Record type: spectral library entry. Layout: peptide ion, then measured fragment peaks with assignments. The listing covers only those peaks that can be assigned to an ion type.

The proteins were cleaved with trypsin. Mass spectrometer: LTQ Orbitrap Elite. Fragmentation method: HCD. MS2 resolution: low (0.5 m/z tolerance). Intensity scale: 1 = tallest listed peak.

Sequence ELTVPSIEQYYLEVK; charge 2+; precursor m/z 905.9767
147.1,0.042[y1] 215.1,0.169[a2] 225.1,0.130[b2-H2O] 243.2,0.239[b2] 246.2,0.078[y2] 326.1,0.715[b3-H2O]
344.2,0.294[b3] 375.2,0.065[y3] 425.3,0.145[b4-H2O] 488.4,0.058[y4] 651.5,0.081[y5] 652.5,0.039[y5 isotope]
685.0,0.225[y11²⁺] 814.5,0.082[y6] 925.4,0.058[y7-NH3] 942.6,0.052[y7] 1071.6,0.117[y8] 1184.7,0.056[y9]
1271.7,0.071[y10] 1272.7,0.053[y10 isotope] 1368.7,1.000[y11] 1369.7,0.445[y11 isotope] 1467.8,0.056[y12] 1568.9,0.062[y13]
Confidence: firm, 99%